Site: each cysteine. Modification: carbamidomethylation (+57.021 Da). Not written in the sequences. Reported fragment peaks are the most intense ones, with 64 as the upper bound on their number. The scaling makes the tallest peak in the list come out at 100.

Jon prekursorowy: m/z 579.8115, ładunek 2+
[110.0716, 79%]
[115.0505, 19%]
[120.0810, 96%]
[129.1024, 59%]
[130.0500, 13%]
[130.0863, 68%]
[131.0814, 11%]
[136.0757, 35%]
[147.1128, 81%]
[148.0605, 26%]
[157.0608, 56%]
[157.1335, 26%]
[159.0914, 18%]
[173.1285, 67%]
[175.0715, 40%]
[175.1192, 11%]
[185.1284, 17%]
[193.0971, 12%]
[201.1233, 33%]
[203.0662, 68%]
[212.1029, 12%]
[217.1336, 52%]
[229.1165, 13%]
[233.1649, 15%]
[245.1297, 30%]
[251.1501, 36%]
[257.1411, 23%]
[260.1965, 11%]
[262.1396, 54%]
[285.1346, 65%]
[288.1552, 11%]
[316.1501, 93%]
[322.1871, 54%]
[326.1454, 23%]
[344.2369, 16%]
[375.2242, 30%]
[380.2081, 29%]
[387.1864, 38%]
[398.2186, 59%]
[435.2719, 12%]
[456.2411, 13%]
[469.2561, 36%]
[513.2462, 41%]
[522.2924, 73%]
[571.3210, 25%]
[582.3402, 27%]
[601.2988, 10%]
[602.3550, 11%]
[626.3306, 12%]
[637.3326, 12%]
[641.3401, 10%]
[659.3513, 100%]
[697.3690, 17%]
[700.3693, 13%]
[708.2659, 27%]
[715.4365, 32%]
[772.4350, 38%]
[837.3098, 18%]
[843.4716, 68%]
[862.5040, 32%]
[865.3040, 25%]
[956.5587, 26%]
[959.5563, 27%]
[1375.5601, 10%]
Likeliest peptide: SDLAIHFLDK [firm, 99%]
Mods: none; Calculated monoisotopic mass: 1157.6081 Da; Error: +0.3 ppm; Precursor neutral mass: 1157.608 Da; Peptide ends: one end was not made by the enzyme; Residues whose order the peaks leave open: S1-D2
Fragment matches:
- y5+, 659.3513
- Imm-F, 120.0810
- b3+, 316.1501
- y1+, 147.1128
- Imm-H, 110.0716
- y4+, 522.2924
- y7+, 843.4716
- b2+, 203.0662
- y1-NH3+, 130.0863
- internal-HF, 285.1346
- y1-H2O+, 129.1024
- internal-IHF, 398.2186
- internal-AIH, 322.1871
- y2+, 262.1396
- internal-HFLD, 513.2462
- a2+, 175.0715
- b4+, 387.1864
- y6+, 772.4350
- internal-AIHF, 469.2561
- internal-IH, 251.1501
- internal-DL-CO, 201.1233
- y3+, 375.2242
- y8+, 956.5587
- internal-LA-CO, 157.1335
- internal-HF-CO, 257.1411
- internal-LA, 185.1284
- internal-DL, 229.1165
- b6+, 637.3326
- internal-LAIH, 435.2719
- a3+, 288.1552
- y5-H2O+, 641.3401

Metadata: Species in the dataset: Spodoptera frugiperda and Trichoplusia ni. Recorded for this sample: strain: Sf21; material: cells; extract: tryptic peptides, high pH reversed-phase prefractionated; method: MaxQuant Andromeda peak list, HCD FTMS. Digestion was done with trypsin. Multiply charged fragments may be listed at their singly charged m/z, since the data were charge-deconvoluted.